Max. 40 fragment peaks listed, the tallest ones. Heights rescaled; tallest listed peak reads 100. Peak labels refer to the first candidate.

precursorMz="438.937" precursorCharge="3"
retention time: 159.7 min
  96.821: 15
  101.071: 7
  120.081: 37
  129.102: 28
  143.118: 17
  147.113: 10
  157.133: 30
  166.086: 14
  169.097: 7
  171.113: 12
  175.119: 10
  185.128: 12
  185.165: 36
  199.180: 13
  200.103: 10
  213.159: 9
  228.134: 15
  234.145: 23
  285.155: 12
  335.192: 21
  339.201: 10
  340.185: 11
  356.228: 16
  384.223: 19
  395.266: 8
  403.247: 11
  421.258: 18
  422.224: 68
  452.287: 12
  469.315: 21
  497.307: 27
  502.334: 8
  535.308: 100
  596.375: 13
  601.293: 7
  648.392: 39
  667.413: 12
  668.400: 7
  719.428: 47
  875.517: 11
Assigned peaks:
147.113	y(1) +K
234.145	y(2) +S
335.192	y(3) +T
422.224	y(4) +S
535.308	y(5) +I
648.392	y(6) +I
719.428	y(7) +A
875.517	y(9) +GV
213.159	b(2) +VL
497.307	b(6)
596.375	b(7) +V
667.413	b(8) +A
129.102	y(1)-H2O
185.165	a(2)
469.315	a(6)
143.118	internal LG-CO
157.133	internal AI-CO
171.113	internal LG
185.128	internal AI
228.134	internal LGG
285.155	internal GGLG
Rank 1: VLGGLGVAIISTSK (99%)
Backbone bonds with an ion: 10 of 13
Observed mass: 1313.789 Da

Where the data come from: Sample details: organism: Synechococcus; treatment: cyanophage infection. Enzymatic digestion was performed using trypsin. The spectra come from Q Exactive, and fragmentation was by HCD.